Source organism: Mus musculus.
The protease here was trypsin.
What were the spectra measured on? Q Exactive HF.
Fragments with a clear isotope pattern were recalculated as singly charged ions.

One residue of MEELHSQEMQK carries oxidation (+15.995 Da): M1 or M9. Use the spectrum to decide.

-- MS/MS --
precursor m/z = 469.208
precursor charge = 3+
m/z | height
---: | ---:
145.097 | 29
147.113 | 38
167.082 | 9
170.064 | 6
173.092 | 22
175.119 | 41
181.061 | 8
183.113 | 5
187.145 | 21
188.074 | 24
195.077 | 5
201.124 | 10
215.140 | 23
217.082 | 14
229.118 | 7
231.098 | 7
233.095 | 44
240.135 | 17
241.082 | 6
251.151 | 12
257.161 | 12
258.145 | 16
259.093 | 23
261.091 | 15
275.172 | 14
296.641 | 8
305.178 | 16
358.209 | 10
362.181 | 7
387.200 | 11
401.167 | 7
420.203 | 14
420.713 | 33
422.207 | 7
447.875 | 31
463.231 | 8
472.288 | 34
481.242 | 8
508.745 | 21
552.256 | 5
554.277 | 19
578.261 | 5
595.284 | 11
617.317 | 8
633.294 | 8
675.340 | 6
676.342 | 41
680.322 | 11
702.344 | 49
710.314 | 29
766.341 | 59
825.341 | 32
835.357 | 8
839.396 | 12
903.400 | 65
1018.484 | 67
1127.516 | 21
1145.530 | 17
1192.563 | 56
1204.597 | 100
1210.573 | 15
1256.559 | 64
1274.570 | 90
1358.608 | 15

The evidence from y6 at 766.341, y7 at 903.400 and y10 at 1274.570 fits M9 and not M1. Modified at M9: MEELHSQEM[Oxidation]QK.

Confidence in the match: secure
Fragment ions:
  147.113 y1
  233.095 a2
  257.161 y2-H2O
  258.145 y2-NH3
  261.091 b2
  275.172 y2
  358.209 y3-CH4SO
  422.207 y3
  447.875 precursor-CH4SO+++
  508.745 y8++
  702.344 y6-CH4SO
  766.341 y6
  839.396 y7-CH4SO
  903.400 y7
  1127.516 y9-H2O
  1145.530 y9
  1210.573 y10-CH4SO
  1256.559 y10-H2O
  1274.570 y10